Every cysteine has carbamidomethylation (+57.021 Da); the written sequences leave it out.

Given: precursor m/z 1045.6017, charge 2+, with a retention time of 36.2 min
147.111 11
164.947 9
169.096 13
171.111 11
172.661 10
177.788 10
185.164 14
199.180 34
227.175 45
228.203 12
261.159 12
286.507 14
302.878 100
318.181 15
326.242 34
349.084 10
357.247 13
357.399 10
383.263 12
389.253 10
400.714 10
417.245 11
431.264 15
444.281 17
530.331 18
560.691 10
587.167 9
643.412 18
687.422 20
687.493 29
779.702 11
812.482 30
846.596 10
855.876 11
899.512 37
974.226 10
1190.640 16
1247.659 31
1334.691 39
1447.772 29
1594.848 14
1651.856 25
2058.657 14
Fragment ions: 147.111 y(1) +K, 357.247 y(3) +PI, 444.281 y(4) +S, 812.482 y(8), 899.512 y(9) +S, 1190.640 y(11) +YQ, 1247.659 y(12) +G, 1334.691 y(13) +S, 1447.772 y(14) +I, 1594.848 y(15) +F, 1651.856 y(16) +G, 227.175 b(2) +LI, 326.242 b(3) +V, 643.412 b(6) +IGF, 199.180 a(2), 171.111 int IG, 261.159 int FI, 318.181 int IGF, 383.263 int IVIG, 417.245 int VIGF, 431.264 int IGFI
Leading candidate: LIVIGFISGYQSPTGLSPIK
Probability correct: 0.90
Modified residues: none | Formula: C99H160N22O27 | Theoretical neutral mass: 2089.1823 Da | Mass error: +3.1 ppm | Explained intensity: 56% | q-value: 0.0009

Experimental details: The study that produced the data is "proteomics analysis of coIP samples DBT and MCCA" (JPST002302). Source organism: Mus musculus. Recorded for this sample: genotype: wild type; treatment: anti-DBT antibody pull-down. Digested with trypsin. Tandem mass spectra were obtained on Q Exactive by means of HCD fragmentation.